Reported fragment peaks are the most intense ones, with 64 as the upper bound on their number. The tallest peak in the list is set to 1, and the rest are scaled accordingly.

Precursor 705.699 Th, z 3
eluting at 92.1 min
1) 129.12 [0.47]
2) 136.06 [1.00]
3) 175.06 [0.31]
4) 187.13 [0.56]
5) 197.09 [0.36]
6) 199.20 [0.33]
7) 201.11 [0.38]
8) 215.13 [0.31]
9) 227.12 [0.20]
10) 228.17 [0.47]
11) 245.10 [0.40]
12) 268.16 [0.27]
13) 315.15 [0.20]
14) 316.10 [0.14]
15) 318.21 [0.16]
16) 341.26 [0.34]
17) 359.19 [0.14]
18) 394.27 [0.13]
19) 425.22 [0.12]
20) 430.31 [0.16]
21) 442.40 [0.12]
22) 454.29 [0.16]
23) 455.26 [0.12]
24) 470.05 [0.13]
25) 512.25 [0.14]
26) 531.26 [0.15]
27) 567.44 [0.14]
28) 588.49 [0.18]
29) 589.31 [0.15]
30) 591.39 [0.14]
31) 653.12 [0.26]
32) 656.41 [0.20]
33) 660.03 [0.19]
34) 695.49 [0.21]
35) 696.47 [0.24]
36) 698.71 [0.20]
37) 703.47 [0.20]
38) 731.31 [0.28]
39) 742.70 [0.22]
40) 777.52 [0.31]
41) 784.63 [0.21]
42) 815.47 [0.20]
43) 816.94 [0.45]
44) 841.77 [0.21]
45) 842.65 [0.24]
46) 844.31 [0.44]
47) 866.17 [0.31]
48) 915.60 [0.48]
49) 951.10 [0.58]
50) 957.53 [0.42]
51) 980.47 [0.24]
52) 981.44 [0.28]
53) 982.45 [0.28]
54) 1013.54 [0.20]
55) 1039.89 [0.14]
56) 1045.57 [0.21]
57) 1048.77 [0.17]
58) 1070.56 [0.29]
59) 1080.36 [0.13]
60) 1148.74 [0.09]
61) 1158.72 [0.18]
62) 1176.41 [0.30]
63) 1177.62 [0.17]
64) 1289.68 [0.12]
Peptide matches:
  LTAFEYTIMETLIRN[Deamidated]NGK: 0.70
  LTAFEYTIMETLIRNN[Deamidated]GK: 0.25
Neutral mass: 2114.075 Da
What each peak is (best match):
136.06 → immonium Y
951.10 → y16(2+)
187.13 → a2
915.60 → y15(2+)
129.12 → y1-18
197.09 → b2-18
777.52 → y13(2+)
215.13 → b2
1176.41 → y10
1070.56 → b9
268.16 → b3-18
841.77 → y14(2+) or b14(2+)
1045.57 → y9
815.47 → y7
318.21 → y3
591.39 → b10-18(2+)
1289.68 → y11

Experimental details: The protease used was trypsin. Instrument used: Orbitrap Fusion. Fragmentation used: HCD. MS2 resolution: low (0.5 m/z tolerance).